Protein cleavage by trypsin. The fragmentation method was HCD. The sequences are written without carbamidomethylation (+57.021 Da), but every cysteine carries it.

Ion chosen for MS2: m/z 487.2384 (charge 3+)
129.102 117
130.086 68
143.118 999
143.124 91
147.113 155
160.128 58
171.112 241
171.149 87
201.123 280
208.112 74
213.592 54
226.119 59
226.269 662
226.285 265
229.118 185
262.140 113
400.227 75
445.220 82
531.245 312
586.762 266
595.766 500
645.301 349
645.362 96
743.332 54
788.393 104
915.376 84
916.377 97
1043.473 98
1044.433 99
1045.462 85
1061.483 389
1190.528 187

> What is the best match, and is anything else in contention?
* AVVEGDEDRINDK, 0.99

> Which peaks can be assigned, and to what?
147.113 = y1 | 262.140 = y2 | 645.362 = y5 | 445.220 = y7²⁺ | 1061.483 = y9 | 531.245 = y9²⁺ | 1190.528 = y10 | 595.766 = y10²⁺ | 645.301 = y11²⁺ | 171.112 = b2 | 129.102 = y1-H2O | 130.086 = y1-NH3 | 1043.473 = y9-H2O | 586.762 = y10-H2O²⁺ | 143.118 = a2 | 201.123 = int(VE-CO) | 229.118 = int(VE)

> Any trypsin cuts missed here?
1; cleavage was missed after R9.

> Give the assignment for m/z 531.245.
m/z: 531.245 | Ion: y9²⁺ | Description: the last 9 residues (GDEDRINDK), charge 2+